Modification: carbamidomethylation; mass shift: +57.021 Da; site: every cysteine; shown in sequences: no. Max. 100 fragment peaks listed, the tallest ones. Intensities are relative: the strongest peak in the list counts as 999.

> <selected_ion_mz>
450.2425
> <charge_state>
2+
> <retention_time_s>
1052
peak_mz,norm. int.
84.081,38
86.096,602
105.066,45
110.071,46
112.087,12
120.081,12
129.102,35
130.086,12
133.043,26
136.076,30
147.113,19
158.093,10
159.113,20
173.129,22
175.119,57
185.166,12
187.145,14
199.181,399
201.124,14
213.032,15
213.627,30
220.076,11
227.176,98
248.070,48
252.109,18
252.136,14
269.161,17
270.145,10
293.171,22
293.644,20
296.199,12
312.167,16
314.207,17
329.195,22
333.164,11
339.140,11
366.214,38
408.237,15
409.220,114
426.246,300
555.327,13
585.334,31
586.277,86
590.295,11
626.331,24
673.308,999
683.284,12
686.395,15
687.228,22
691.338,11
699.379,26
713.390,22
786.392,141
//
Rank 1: IISCPPGR
Confidence: very strong, 99%
Alternative assignments: none close
Mods: only the fixed ones
Molecular formula: C38H66N12O11S
Monoisotopic mass: 898.4695 Da
Mass error: +1.1 ppm
Matched intensity: 83%
Bonds covered: 6 of 7
From protein: Perforin-like protein PLP1 (PLP1, S8F8Y9)
Organism: Toxoplasma gondii
Order not fixed by the main ion series: P6-G7
Peak annotations: 86.10: imm L/I | 112.09: imm R-17 | 133.04: imm C(cam) | 158.09: y1-17 | 173.13: internal IS-28 | 175.12: y1 | 199.18: a2 | 201.12: internal IS | 213.63: y4^2 | 220.08: internal SC-28 | 227.18: b2 | 248.07: internal SC | 252.14: internal PPG | 293.64: y5^2 | 296.20: b3-18 | 312.17: y3-17 | 314.21: b3 | 329.20: y3 | 408.24: y4-18 | 409.22: y4-17 | 426.25: y4 | 586.28: y5 | 673.31: y6 | 786.39: y7

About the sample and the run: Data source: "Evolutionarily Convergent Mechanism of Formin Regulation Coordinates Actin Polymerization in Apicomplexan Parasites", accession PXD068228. Sample origin: Toxoplasma gondii ME49. The study asks how formin 1 (FRM1) in Toxoplasma gondii is positioned at the parasite apex and regulated during the switch from intracellular replication to motility. Proteins bound to beads, likely co-purifying with FRM1, were identified by mass spectrometry; this revealed a complex with a protein methyltransferase. Conditions of this sample: strain: ME49; extract: in-gel tryptic digest. The digest was prepared with trypsin. Instrument | Orbitrap Eclipse.